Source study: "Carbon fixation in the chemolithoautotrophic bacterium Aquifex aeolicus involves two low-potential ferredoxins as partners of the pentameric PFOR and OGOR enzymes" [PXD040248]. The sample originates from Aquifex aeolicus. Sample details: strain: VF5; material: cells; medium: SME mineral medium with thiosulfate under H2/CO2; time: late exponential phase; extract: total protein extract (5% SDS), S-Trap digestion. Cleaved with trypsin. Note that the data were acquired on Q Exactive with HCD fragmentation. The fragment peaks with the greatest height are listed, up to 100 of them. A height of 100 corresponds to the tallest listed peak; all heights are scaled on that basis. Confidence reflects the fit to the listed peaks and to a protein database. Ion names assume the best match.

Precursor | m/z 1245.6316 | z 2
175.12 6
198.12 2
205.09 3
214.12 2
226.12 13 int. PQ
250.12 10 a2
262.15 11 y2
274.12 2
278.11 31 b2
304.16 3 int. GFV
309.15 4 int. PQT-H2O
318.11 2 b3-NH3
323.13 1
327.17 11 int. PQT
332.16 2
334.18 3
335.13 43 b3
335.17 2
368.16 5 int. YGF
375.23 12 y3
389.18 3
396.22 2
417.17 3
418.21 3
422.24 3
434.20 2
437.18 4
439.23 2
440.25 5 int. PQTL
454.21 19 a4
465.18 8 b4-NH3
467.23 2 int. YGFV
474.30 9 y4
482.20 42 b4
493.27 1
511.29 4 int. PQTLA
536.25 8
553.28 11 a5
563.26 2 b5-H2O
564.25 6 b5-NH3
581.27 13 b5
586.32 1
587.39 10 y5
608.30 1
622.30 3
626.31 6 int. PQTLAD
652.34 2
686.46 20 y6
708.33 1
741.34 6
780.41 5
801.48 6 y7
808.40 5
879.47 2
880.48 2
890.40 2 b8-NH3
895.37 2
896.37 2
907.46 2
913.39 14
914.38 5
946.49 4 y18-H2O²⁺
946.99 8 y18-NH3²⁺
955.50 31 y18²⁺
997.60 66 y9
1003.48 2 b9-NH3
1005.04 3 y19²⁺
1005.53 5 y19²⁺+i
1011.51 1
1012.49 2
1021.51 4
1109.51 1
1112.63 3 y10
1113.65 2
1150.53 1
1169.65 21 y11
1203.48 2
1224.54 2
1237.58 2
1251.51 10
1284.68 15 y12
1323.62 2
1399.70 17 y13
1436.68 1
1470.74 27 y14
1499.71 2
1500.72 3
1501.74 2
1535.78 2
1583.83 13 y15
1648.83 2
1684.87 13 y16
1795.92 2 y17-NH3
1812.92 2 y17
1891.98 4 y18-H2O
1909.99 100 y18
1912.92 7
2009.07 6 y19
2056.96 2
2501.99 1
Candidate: NYGFVPQTLADDGDPVDVLVISR
P(correct): 99%
Mods: none | Molecular formula: C111H172N28O37 | Bonds covered: 19 of 22 | Source protein: Inorganic pyrophosphatase (ppa, O67501) | Location: 54-76 | Peptide ends: one end was not made by the enzyme | Residues whose order the peaks leave open: N1-Y2, P15-V16, S22-R23